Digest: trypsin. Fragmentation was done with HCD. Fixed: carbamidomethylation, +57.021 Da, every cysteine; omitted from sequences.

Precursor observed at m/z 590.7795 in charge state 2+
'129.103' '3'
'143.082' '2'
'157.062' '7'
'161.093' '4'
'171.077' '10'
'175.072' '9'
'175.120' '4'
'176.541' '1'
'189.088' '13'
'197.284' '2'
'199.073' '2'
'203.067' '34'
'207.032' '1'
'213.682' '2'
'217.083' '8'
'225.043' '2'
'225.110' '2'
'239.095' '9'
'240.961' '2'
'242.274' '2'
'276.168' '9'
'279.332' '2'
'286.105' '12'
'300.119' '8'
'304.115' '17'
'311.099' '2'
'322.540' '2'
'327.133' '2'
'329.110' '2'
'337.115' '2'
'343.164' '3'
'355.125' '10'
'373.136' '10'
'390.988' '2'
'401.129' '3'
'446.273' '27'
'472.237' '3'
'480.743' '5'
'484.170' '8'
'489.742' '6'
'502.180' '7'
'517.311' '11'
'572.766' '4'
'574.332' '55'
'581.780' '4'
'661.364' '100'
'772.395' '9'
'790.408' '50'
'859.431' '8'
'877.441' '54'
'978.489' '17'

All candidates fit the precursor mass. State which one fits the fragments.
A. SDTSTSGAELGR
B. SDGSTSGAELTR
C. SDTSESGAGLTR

C, that is, SDTSESGAGLTR. The number of matched b and y ions is 7 for A, 5 for B and 11 for C.

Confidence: 99%
Identified fragments:
661.364 → y7
574.332 → y6
877.441 → y9
790.408 → y8
203.067 → b2
446.273 → y4
304.115 → b3
978.489 → y10
189.088 → int TS
286.105 → b3-H2O
517.311 → y5
171.077 → int TS-H2O
373.136 → b4-H2O
276.168 → y2
772.395 → y8-H2O
175.072 → a2
217.083 → int DT
859.431 → y9-H2O
502.180 → b5-H2O
480.743 → y10-H2O 2+
175.120 → y1
161.093 → int TS-CO
199.073 → int DT-H2O